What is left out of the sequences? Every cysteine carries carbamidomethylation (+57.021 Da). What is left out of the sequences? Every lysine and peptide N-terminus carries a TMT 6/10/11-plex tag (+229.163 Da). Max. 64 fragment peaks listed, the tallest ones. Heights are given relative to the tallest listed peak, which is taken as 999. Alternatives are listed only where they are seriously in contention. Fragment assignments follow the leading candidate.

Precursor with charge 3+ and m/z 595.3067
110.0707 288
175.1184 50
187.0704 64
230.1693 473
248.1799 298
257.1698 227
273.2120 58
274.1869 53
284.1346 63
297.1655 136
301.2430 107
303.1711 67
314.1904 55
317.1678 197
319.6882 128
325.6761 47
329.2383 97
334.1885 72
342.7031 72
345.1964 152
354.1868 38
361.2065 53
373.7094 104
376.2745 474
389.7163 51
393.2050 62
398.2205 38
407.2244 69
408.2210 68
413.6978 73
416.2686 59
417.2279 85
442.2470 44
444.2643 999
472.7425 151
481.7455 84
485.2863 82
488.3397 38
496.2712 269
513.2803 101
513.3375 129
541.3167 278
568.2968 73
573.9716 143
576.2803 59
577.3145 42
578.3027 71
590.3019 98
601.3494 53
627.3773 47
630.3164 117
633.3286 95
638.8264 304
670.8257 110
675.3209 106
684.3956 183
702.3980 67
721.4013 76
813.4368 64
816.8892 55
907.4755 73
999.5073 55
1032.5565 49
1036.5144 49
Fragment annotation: 110.0707 is immonium H | 187.0704 is internal GE | 230.1693 is tag ion | 257.1698 is y2++ | 301.2430 is a1+ | 314.1904 is y3++ | 329.2383 is b1+ | 334.1885 is y4-NH3++ | 342.7031 is y4++ | 376.2745 is y1+ | 398.2205 is y5-H2O++ | 407.2244 is y5++ | 416.2686 is a2+ | 444.2643 is b2+ | 513.3375 is y2+ | 541.3167 is b3+ | 573.9716 is precursor-CH4SO+++ | 627.3773 is y3+ | 638.8264 is y10-CH4SO++ | 670.8257 is y10++ | 684.3956 is y4+ | 721.4013 is b5-CH4SO+ | 813.4368 is y5+ | 907.4755 is b7-CH4SO+ | 999.5073 is y7+ | 1036.5144 is b8-CH4SO+
Sequence: VDPPM(ox)GEEGNHK [99%]
PTMs: oxidation on M5 | Chemical formula: C70[13C]8H124N18[15N]2O25S | Calculated monoisotopic mass: 1782.8976 Da | Error: +0.4 ppm | Explained intensity: 57% | Neutral mass: 1782.898 Da | Order not fixed by the main ion series: P4-M5, G6-E7

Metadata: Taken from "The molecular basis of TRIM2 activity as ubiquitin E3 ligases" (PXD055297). Organisms in this study: Homo sapiens and Mus musculus. Enzyme used for proteolysis: trypsin. Precursor fragmentation: HCD.